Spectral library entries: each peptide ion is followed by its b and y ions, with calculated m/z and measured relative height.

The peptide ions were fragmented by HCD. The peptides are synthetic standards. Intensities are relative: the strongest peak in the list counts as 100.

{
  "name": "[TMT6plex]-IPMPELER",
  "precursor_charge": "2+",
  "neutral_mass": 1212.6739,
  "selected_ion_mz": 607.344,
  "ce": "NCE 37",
  "MZ": [175.12, 304.16, 343.25, 417.25, 440.31, 571.35, 643.34, 774.38, 797.44, 871.43, 910.53, 1039.57],
  "y": [31, 2, 48, 11, 2, 15, 10, 3, 13, 100, 3, 5],
  "ann": ["y1", "y2", "b1", "y3", "b2", "b3", "y5", "y6", "b5", "y7", "b6", "b7"]
}

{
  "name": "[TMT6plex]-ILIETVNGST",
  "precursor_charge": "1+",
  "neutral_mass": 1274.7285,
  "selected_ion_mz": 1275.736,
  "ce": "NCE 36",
  "MZ": [343.25, 456.34, 569.42, 698.46, 799.51, 898.58, 1012.62, 1069.65],
  "y": [79, 100, 45, 54, 30, 5, 5, 2],
  "ann": ["b1", "b2", "b3", "b4", "b5", "b6", "b7", "b8"]
}

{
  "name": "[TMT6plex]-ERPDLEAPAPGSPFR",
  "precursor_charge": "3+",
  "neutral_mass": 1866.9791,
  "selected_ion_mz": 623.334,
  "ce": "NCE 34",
  "MZ": [175.12, 258.16, 330.68, 359.21, 364.20, 366.20, 414.72, 419.24, 420.74, 485.26, 520.78, 563.29, 569.31, 604.83, 660.35, 681.86, 725.38, 727.39, 731.38, 828.44, 847.44, 899.47, 969.52, 1028.52, 1040.56, 1141.60, 1208.65],
  "y": [17, 5, 25, 5, 100, 2, 8, 5, 5, 58, 44, 9, 21, 45, 51, 10, 18, 4, 13, 45, 5, 17, 9, 6, 11, 21, 4],
  "ann": ["y1", "b2++", "y6++", "b1", "b4++", "y7++", "y8++", "y3", "b5++", "b6++", "b7++", "y5", "b8++", "b9++", "y6", "b11++", "b12++", "b4", "y7", "y8", "b14++", "y9", "b6", "y10", "b7", "y11", "b9"]
}

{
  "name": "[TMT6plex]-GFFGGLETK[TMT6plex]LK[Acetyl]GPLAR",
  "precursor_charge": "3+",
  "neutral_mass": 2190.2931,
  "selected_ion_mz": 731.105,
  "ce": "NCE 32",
  "MZ": [175.12, 246.16, 287.19, 434.26, 456.29, 513.31, 581.33, 627.91, 638.35, 683.42, 692.43, 695.37, 698.41, 754.95, 796.50, 805.99, 808.46, 840.00, 868.51, 879.53, 937.50, 953.06, 973.58, 1009.10],
  "y": [73, 10, 24, 25, 12, 40, 20, 83, 15, 33, 16, 18, 58, 70, 26, 47, 16, 100, 63, 40, 34, 27, 46, 77],
  "ann": ["y1", "y2", "b1", "b2", "y4", "y5", "b3", "y9++", "b4", "y6", "y10++", "b5", "b9++", "b10++", "y7", "y13++", "b6", "b11++", "b12++", "y14++", "b7", "y15++", "b14++", "b15++"]
}

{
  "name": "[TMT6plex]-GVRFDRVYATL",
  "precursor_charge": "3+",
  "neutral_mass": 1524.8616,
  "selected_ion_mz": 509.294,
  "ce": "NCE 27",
  "MZ": [132.10, 233.15, 271.68, 345.22, 402.73, 480.78, 530.32, 611.85, 647.37, 697.89, 722.42, 984.51],
  "y": [52, 53, 47, 16, 100, 26, 9, 9, 26, 22, 35, 12],
  "ann": ["y1", "y2", "b3++", "b4++", "b5++", "b6++", "b7++", "b8++", "b9++", "b10++", "y6", "y8"]
}

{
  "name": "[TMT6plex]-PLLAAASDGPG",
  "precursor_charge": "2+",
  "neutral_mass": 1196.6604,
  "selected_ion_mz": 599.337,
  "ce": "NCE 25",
  "MZ": [173.09, 230.11, 345.14, 432.17, 440.31, 503.21, 553.39, 574.25, 624.43, 695.47, 766.50, 853.53, 968.56, 1025.58],
  "y": [100, 37, 9, 9, 4, 4, 9, 1, 16, 29, 41, 21, 33, 64],
  "ann": ["y2", "y3", "y4", "y5", "b2", "y6", "b3", "y7", "b4", "b5", "b6", "b7", "b8", "b9"]
}

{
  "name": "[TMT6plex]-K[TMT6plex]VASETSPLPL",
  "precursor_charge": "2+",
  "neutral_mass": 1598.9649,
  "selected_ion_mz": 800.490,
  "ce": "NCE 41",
  "MZ": [229.15, 487.31, 537.83, 581.35, 587.43, 629.87, 686.50, 757.53, 844.57, 973.61, 1074.66, 1161.69],
  "y": [100, 32, 22, 11, 29, 1, 10, 8, 5, 9, 5, 3],
  "ann": ["y2", "b5++", "b6++", "b7++", "b1", "b8++", "b2", "b3", "b4", "b5", "b6", "b7"]
}

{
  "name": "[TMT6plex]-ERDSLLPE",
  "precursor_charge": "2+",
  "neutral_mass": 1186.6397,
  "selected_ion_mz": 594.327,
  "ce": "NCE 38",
  "MZ": [148.06, 245.11, 358.20, 359.19, 415.73, 472.27, 520.80, 630.34, 673.34, 717.37, 830.46, 943.54],
  "y": [2, 100, 4, 13, 20, 39, 7, 2, 2, 4, 23, 24],
  "ann": ["y1", "y2", "y3", "b4++", "b5++", "b6++", "b7++", "b3", "y6", "b4", "b5", "b6"]
}

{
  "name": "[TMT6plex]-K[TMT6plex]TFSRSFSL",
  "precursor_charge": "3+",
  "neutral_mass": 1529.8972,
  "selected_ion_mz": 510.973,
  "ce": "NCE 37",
  "MZ": [132.10, 219.13, 294.22, 344.74, 418.28, 461.79, 539.84, 609.34, 656.89, 696.37, 700.41, 843.44, 944.48],
  "y": [64, 100, 48, 33, 70, 55, 9, 18, 9, 21, 9, 27, 42],
  "ann": ["y1", "y2", "b1++", "b2++", "b3++", "b4++", "b5++", "y5", "b7++", "y6", "b8++", "y7", "y8"]
}

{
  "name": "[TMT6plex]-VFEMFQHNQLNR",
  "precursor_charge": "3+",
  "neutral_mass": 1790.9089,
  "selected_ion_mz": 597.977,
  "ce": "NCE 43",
  "MZ": [175.12, 289.16, 329.24, 391.21, 402.25, 476.31, 530.30, 605.35, 631.81, 644.35, 736.39, 781.41, 883.46, 909.46, 1011.52, 1056.53, 1187.57],
  "y": [23, 7, 32, 5, 9, 31, 13, 100, 2, 39, 50, 22, 13, 6, 7, 3, 1],
  "ann": ["y1", "y2", "b1", "y6++", "y3", "b2", "y4", "b3", "b8++", "y5", "b4", "y6", "b5", "y7", "b6", "y8", "y9"]
}

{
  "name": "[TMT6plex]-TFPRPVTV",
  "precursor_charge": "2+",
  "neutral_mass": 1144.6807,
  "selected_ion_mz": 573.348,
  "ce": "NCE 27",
  "MZ": [118.09, 219.13, 331.22, 366.22, 415.26, 464.28, 478.29, 514.81, 668.41, 731.44, 815.48],
  "y": [3, 46, 31, 100, 35, 25, 43, 60, 32, 24, 26],
  "ann": ["y1", "y2", "b1", "b4++", "y4", "b6++", "b2", "b7++", "y6", "b4", "y7"]
}

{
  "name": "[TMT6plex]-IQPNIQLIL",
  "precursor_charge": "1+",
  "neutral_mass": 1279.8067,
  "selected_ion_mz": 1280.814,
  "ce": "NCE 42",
  "MZ": [343.25, 471.31, 568.37, 682.41, 795.49, 923.55],
  "y": [100, 82, 4, 30, 8, 5],
  "ann": ["b1", "b2", "b3", "b4", "b5", "b6"]
}

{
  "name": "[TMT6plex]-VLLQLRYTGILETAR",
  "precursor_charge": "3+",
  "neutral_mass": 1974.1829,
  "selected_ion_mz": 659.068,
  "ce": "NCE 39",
  "MZ": [175.12, 246.16, 329.24, 347.20, 442.32, 476.25, 476.83, 555.41, 589.33, 590.33, 637.40, 683.47, 693.94, 702.41, 710.90, 750.48, 759.44, 767.44, 796.55, 815.00, 823.98, 860.48, 865.52, 901.04, 1023.55, 1273.78],
  "y": [100, 9, 47, 41, 66, 14, 21, 59, 25, 8, 43, 60, 61, 12, 5, 36, 40, 8, 15, 49, 30, 37, 11, 15, 49, 9],
  "ann": ["y1", "y2", "b1", "y3", "b2", "y4", "b6++", "b3", "y5", "y10++", "b9++", "b4", "b10++", "y6", "y12++", "b11++", "y7", "y13++", "b5", "b12++", "y14++", "y8", "b13++", "b14++", "y9", "b9"]
}